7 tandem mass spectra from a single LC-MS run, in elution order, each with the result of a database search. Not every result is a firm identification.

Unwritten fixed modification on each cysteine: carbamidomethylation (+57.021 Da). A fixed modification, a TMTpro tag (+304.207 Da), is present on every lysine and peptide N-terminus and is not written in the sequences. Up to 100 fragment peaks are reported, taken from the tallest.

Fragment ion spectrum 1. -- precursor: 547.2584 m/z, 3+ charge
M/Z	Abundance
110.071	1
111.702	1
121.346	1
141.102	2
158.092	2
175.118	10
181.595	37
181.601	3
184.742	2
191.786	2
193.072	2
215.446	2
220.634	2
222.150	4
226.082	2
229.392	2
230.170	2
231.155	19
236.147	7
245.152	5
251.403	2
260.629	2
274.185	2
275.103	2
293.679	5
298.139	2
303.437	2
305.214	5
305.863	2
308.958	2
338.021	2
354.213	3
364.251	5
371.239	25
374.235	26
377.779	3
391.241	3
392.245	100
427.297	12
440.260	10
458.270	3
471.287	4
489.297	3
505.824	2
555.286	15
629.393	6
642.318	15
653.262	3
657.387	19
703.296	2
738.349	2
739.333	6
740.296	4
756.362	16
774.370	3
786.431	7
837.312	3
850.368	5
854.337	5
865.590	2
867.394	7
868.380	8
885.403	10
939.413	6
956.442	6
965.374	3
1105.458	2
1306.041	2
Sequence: SPPAENSDS[+79.9663]PVR - 99%
PTMs: phosphorylation on S9; From protein: Supervillin (Svil, Q8K4L3); Measured neutral mass: 1638.753 Da; Stretches of unproven order: P3-A4, D8-S9
Labelled peaks: b1 = 392.25, y3 = 371.24, b4 = 657.39, y7-H3PO4 = 756.36, y5-H3PO4 = 555.29, y6-H3PO4 = 642.32, y4-H3PO4 = 440.26, y8-H3PO4 = 885.40, y1 = 175.12, b5 = 786.43, y9-H3PO4 = 956.44, a4 = 629.39, a1 = 364.25, tag ion = 305.21, y7 = 854.34, y6 = 740.30, b2-H2O = 471.29, b2 = 489.30, y8-H2O = 965.37, y7-NH3 = 837.31, y3-NH3 = 354.21, y5 = 653.26, internal PAE = 298.14, y2 = 274.19, y4-H3PO4++ = 220.63, y1-NH3 = 158.09

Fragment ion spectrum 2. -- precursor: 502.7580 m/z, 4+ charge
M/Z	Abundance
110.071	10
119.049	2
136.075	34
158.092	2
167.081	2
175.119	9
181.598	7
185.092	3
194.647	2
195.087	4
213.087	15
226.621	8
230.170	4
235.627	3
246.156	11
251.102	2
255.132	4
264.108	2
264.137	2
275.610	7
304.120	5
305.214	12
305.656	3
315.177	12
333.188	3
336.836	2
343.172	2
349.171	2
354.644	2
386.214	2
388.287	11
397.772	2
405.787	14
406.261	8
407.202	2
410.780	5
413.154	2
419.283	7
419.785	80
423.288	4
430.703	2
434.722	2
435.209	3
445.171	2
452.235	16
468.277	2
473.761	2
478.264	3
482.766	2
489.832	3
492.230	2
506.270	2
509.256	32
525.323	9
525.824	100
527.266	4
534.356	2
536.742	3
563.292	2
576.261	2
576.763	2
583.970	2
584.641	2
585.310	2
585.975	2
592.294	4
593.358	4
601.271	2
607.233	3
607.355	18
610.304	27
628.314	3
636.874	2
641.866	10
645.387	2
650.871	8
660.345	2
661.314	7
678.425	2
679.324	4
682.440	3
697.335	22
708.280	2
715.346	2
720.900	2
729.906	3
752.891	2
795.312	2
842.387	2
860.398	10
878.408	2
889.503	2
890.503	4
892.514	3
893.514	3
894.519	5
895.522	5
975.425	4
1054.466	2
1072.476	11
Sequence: TKPDYSTGHS[+79.9663]AR - 99%
PTMs: phosphorylation on S10; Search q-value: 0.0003; From protein: Ryanodine receptor 2 (Ryr2, E9Q401); Measured neutral mass: 2007.003 Da; Stretches of unproven order: P3-D4
Labelled peaks: b4++ = 525.82, b2++ = 419.79, imm(Y) = 136.08, y5-H3PO4 = 509.26, y6-H3PO4 = 610.30, y7-H3PO4 = 697.34, b5++ = 607.36, y4-H3PO4 = 452.24, internal PD = 213.09, y3-H3PO4 = 315.18, tag ion = 305.21, y10-H3PO4 = 1072.48, y2 = 246.16, y8-H3PO4 = 860.40, b6-H2O++ = 641.87, imm(H) = 110.07, y1 = 175.12, y4-H3PO4++ = 226.62, b6++ = 650.87, b1 = 406.26, y4++ = 275.61, y5++ = 304.12, b2-H2O++ = 410.78, y5-H3PO4++ = 255.13, y9-H3PO4 = 975.43, internal GH = 195.09, b8++ = 729.91, y5 = 607.23, y6-H3PO4++ = 305.66, prec-H3PO4++++ = 478.26, internal PD-CO = 185.09, y10-H3PO4++ = 536.74, b8-H2O++ = 720.90, y7-H3PO4++ = 349.17, y6 = 708.28, y6++ = 354.64, internal YS = 251.10, y8-H3PO4++ = 430.70, y3 = 413.15, internal KPD = 645.39, y1-NH3 = 158.09, y7 = 795.31, y11-H3PO4++ = 752.89

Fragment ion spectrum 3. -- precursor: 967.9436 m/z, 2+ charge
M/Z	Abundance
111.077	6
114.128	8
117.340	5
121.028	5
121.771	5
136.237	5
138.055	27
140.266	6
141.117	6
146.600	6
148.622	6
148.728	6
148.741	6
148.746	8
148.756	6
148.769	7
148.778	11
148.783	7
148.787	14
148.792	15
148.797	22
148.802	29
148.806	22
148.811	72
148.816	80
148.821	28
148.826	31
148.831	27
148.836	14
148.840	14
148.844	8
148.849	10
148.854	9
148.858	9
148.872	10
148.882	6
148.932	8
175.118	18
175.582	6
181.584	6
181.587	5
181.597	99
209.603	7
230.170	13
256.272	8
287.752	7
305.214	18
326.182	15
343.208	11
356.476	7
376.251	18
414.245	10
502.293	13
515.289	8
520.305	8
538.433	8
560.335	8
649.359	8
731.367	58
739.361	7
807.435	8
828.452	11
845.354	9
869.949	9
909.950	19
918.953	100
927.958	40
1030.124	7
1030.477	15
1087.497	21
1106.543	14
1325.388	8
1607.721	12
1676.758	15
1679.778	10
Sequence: AGSFT[+79.9663]GPSDSETAPAR - 60%; AGS[+79.9663]FTGPSDSETAPAR - 35%
The doubt is over which residue is modified.
From protein: Centrosomal protein of 170 kDa protein B (Cep170b, Q80U49); Measured neutral mass: 1933.873 Da
Labelled peaks, assuming the first: prec-H3PO4++ = 918.95, y7 = 731.37, y11 = 1087.50, y1 = 175.12, b1 = 376.25, tag ion = 305.21, y10 = 1030.48, y3-NH3 = 326.18, b9-H3PO4 = 1106.54, b3-H2O = 502.29, y3 = 343.21, y4 = 414.25, b3 = 520.31, b4-H2O = 649.36, y5 = 515.29, b6-H3PO4 = 807.44

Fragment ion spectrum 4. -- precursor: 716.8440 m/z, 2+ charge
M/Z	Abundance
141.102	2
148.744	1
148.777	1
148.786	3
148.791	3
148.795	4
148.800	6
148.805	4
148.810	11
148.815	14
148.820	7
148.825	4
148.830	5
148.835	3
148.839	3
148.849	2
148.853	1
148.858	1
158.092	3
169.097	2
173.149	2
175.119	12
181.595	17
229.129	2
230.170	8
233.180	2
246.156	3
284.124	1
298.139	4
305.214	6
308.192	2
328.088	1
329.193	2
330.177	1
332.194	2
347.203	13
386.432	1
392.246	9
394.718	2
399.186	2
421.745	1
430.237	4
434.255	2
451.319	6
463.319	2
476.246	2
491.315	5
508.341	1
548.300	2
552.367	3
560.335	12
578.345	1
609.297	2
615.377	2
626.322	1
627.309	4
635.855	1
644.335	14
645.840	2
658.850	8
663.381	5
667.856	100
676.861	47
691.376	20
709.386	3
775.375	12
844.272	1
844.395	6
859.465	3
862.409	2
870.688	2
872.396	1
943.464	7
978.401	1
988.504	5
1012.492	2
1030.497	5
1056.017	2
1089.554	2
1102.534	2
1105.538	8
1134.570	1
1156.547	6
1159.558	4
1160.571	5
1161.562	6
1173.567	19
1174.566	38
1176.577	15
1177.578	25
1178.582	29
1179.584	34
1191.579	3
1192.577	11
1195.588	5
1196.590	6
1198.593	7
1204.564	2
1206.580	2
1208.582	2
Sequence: SVS[+79.9663]MPAETAR - 99%
PTMs: phosphorylation on S3; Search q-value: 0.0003; From protein: Inactive rhomboid protein 1 (Rhbdf1, Q6PIX5); Measured neutral mass: 1431.673 Da; Stretches of unproven order: P5-A6
Labelled peaks: prec-H3PO4++ = 667.86, b4-H3PO4 = 691.38, y6 = 644.34, y3 = 347.20, y1 = 175.12, b3-H3PO4 = 560.34, y7 = 775.38, b1 = 392.25, y9-H3PO4 = 943.46, tag ion = 305.21, y8-H3PO4 = 844.40, b7-H3PO4 = 988.50, b2 = 491.32, internal PAE = 298.14, y6-NH3 = 627.31, b6-H3PO4 = 859.47, y1-NH3 = 158.09, y2 = 246.16, y4 = 476.25, y2-NH3 = 229.13, y3-H2O = 329.19, a2 = 463.32, b8-H3PO4 = 1089.55, internal PAET = 399.19, y3-NH3 = 330.18, y6-H2O = 626.32

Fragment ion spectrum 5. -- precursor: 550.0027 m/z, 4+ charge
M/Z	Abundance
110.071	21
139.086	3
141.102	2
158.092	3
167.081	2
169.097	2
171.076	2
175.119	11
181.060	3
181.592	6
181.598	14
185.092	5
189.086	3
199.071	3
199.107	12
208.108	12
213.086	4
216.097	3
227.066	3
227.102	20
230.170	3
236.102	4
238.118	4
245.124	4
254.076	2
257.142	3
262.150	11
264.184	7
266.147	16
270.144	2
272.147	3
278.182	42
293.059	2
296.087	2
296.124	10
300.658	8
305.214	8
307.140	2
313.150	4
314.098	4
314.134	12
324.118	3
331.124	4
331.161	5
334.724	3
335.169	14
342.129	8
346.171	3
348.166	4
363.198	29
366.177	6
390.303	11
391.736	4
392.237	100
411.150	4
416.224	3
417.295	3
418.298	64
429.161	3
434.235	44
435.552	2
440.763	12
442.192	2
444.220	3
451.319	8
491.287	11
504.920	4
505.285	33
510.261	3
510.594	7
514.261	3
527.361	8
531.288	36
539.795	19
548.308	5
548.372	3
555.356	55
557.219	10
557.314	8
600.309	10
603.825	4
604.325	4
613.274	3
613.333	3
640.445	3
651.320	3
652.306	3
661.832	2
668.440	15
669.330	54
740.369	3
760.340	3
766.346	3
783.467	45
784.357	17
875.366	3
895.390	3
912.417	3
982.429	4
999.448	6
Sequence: IHIDPESQDCS[+79.9663]PATSR - 95%
PTMs: phosphorylation on S11; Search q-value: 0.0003; From protein: PDZ and LIM domain protein 4 (Pdlim4, P70271); Measured neutral mass: 2195.982 Da; Stretches of unproven order: S7-S11
Labelled peaks: b4++ = 392.24, b1 = 418.30, b2 = 555.36, b4 = 783.47, y4 = 434.24, b2++ = 278.18, y5 = 531.29, b6++ = 505.29, y3 = 363.20, imm(H) = 110.07, internal PE = 227.10, b7-H2O++ = 539.80, y5++ = 266.15, b3 = 668.44, internal PES = 314.13, internal PE-CO = 199.11, b5++ = 440.76, y1 = 175.12, y2 = 262.15, a1 = 390.30, internal PES-H2O = 296.12, y6-H3PO4 = 600.31, internal PESQD = 557.22, a2 = 527.36, tag ion = 305.21, internal DPE = 342.13, y6-H3PO4++ = 300.66, internal HID = 366.18, internal DP-CO = 185.09, b8-H2O++ iso1 = 604.33, y2-NH3 = 245.12, internal DP = 213.09, internal SQD = 331.12, b8-H2O++ = 603.83, a3 = 640.45, y4-H2O = 416.22, y5-H2O++ = 257.14, internal DPE-H2O = 324.12, y7-H3PO4 = 760.34, internal SQ = 216.10, b3++ = 334.72, internal DPES = 429.16, y1-NH3 = 158.09, y8-H3PO4 = 875.37, y5-NH3 = 514.26, internal TS = 189.09, y3-NH3 = 346.17, b9-NH3++ = 661.83, internal PAT = 270.14, internal PESQ = 442.19, internal PA-CO = 141.10, internal PA = 169.10, internal TS-H2O = 171.08

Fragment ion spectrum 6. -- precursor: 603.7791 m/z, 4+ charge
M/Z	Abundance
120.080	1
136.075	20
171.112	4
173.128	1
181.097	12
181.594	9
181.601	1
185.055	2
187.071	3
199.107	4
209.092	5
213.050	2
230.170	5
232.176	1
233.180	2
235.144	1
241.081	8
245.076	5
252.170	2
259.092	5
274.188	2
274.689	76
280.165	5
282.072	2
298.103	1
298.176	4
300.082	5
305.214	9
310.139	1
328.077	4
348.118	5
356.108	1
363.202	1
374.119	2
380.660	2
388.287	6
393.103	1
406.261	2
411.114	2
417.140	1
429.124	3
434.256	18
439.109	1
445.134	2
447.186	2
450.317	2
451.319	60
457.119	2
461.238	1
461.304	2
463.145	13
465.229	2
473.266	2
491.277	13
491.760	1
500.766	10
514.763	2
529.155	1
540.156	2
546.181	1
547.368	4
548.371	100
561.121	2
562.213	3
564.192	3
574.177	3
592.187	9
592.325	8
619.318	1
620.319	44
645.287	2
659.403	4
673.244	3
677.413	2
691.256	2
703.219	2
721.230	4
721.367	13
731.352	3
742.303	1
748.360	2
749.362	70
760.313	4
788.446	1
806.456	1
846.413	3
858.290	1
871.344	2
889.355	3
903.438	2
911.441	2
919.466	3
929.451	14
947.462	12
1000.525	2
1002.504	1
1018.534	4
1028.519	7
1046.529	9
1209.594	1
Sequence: EGEEPTVYS[+79.9663]DDEEPK - 85%; EGEEPTVY[+79.9663]SDDEEPK - 10%
The doubt is over which residue is modified.
PTMs: phosphorylation on S9; From protein: Membrane-associated progesterone receptor component 1 (Pgrmc1, O55022); Measured neutral mass: 2411.087 Da; Stretches of unproven order: S9-D11
Labelled peaks, assuming the first: y2 = 548.37, y2++ = 274.69, b4 = 749.36, y1 = 451.32, b3 = 620.32, imm(Y) = 136.08, b1 = 434.26, b6-H2O = 929.45, b2 = 491.28, a4 = 721.37, internal PT-H2O = 181.10, b6 = 947.46, tag ion = 305.21, b7 = 1046.53, internal EE-H2O = 241.08, a3 = 592.33, b7-H2O = 1028.52, internal DE = 245.08, internal PTV-H2O = 280.17, internal EE = 259.09, y3-H2O = 659.40, a7 = 1018.53, internal PT-CO = 171.11, internal PTV = 298.18, internal PT = 199.11, internal GE = 187.07, b4-H2O = 731.35, b5 = 846.41, a6 = 919.47, internal YS[+79.9663]DD = 561.12, y3 = 677.41, b2-H2O = 473.27, a1 = 406.26, internal DEE = 374.12, y4-H2O = 788.45, internal DEE-H2O = 356.11, b8 = 1209.59, internal PTVY = 461.24, y4 = 806.46

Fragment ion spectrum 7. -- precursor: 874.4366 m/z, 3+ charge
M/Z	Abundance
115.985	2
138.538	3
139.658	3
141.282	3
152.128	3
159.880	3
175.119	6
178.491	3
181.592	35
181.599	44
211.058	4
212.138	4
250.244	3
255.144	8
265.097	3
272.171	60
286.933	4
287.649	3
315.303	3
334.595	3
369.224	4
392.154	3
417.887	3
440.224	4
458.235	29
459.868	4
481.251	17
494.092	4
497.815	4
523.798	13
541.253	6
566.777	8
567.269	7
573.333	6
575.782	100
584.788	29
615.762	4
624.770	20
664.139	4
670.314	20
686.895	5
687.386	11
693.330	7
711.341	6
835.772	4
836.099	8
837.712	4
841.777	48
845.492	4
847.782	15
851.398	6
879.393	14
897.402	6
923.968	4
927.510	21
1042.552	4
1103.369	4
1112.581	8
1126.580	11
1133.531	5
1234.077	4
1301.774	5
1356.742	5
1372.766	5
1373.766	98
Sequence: RSEGALQVLDPGSRT[+79.9663]PDGEPR - 80%; RSEGALQVLDPGS[+79.9663]RTPDGEPR - 10%
The doubt is over which residue is modified.
From protein: KN motif and ankyrin repeat domain-containing protein 3 (Kank3, Q9Z1P7); Measured neutral mass: 2620.288 Da
Labelled peaks, assuming the first: y11-H3PO4++ = 575.78, b10 = 1373.77, y2 = 272.17, prec-H3PO4+++ = 841.78, y4 = 458.24, b15-H3PO4++ = 927.51, y11++ = 624.77, y6 = 670.31, b7++ = 523.80, b19-H3PO4++ = 1126.58, b10++ = 687.39, y2-NH3 = 255.14, b8++ = 573.33, y1 = 175.12, b10-NH3 = 1356.74, y11-H2O++ = 615.76, y18-H3PO4++ = 923.97, y4-H2O = 440.22

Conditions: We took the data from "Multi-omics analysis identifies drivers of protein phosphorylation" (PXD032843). The biological material was derived from Mus musculus. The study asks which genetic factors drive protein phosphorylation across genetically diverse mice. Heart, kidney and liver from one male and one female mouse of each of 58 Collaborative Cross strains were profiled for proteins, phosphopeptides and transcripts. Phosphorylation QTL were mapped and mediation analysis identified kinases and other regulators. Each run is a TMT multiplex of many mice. Urea lysis, reduction/alkylation, Lys-C/trypsin digestion, TMT16plex (heart, kidney) or TMT11plex (liver) labelling with pooled reference channel, Fe-NTA phosphopeptide enrichment; nanoLC on Orbitrap Eclipse/Lumos, SPS-MS3, FAIMS. The sample: strain: Collaborative Cross strains (mixed in multiplex); material: heart; treatment: fasted 6 hours; extract: Fe-NTA phosphopeptide enrichment; multiplexed samples: male and female mice of 58 Collaborative Cross strains plus pooled reference. The sample was digested using trypsin. Method used for fragmentation: HCD.